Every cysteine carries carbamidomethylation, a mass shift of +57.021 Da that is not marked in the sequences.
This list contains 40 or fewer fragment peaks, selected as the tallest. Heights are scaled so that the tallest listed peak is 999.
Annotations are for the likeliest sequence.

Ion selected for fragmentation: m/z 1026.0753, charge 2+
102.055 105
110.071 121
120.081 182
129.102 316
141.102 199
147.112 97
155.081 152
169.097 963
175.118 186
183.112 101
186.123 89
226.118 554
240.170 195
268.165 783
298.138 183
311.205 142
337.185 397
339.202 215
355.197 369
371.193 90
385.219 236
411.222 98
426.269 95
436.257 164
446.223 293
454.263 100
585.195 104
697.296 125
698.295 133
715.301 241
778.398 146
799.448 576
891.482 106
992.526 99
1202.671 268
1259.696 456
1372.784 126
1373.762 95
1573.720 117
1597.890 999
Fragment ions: 175.118 y1, 778.398 y8, 891.482 y9, 992.526 y10, 1202.671 y12, 1259.696 y13, 1372.784 y14, 1597.890 y17, 799.448 y17 2+, 355.197 b4, 454.263 b5, 169.097 b2-H2O, 337.185 b4-H2O, 436.257 b5-H2O, 426.269 a5, 155.081 int PG, 226.118 int PGA, 268.165 int VPA, 339.202 int PGAL
Shortlist:
1. SVPAVPGALGPLTITSSAVTGR (0.90)
Mods: none | Monoisotopic mass: 2050.1423 Da | Precursor mass error: -3.0 ppm | Intensity explained: 67% | Cleavages seen: 9 of 21 | Protein: Polypyrimidine tract-binding protein 3 (PTBP3, O95758) | Protein positions: 324-345 | Protein's organism: Homo sapiens

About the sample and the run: Source species: Homo sapiens. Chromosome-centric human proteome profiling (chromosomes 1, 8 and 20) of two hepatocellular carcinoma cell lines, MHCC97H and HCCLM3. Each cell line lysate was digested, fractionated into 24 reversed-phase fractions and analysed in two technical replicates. Sample details: run type: fraction series; strain: HCCLM3; material: cells; health: hepatocellular carcinoma; method: Q Exactive, data-dependent LC-MS/MS. Spectra were acquired by HCD fragmentation.